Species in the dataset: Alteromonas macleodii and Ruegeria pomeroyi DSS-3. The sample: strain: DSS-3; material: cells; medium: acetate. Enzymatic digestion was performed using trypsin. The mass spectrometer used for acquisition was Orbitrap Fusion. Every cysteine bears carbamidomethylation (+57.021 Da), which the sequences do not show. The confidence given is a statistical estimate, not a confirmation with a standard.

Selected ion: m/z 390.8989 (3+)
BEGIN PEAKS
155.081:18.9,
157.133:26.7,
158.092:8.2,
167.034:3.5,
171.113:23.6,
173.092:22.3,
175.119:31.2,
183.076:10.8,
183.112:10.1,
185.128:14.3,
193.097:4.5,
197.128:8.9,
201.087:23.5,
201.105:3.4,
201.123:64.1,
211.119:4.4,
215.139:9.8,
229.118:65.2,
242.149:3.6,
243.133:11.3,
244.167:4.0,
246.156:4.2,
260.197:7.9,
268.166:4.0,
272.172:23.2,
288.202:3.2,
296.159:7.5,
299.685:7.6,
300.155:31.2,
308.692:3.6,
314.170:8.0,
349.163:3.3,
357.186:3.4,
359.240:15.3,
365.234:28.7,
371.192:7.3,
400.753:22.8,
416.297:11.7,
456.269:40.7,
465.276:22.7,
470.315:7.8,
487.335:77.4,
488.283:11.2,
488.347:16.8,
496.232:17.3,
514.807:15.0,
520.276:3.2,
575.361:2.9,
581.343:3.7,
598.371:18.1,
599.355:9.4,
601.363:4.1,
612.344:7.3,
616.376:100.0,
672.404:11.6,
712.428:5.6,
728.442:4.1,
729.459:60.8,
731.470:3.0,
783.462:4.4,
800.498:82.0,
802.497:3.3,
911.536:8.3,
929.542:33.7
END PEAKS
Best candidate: AAVEALEARLK, 0.99
Modified residues: none; Theoretical neutral mass: 1169.6768 Da; Intensity explained: 78%; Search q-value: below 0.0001; Protein's organism: Ruegeria pomeroyi; Precursor neutral mass: 1169.675 Da; Residues the ladder does not order: L10-K11
Labelled peaks: 260.197 [y2], 416.297 [y3], 487.335 [y4], 616.376 [y5], 308.692 [y5 2+], 729.459 [y6], 365.234 [y6 2+], 800.498 [y7], 400.753 [y7 2+], 929.542 [y8], 465.276 [y8 2+], 514.807 [y9 2+], 242.149 [b3], 371.192 [b4], 598.371 [y5-H2O], 599.355 [y5-NH3], 299.685 [y5-H2O 2+], 712.428 [y6-NH3], 911.536 [y8-H2O], 456.269 [y8-H2O 2+], 157.133 [int. AL-CO], 171.113 [int. AV], 173.092 [int. EA-CO], 183.076 [int. EA-H2O], 185.128 [int. AL], 201.087 [int. EA], 201.123 [int. VE-CO], 215.139 [int. LE-CO], 229.118 [int. VE], 243.133 [int. LE], 296.159 [int. EAL-H2O], 300.155 [int. AVE], 314.170 [int. EAL], 357.186 [int. EAR]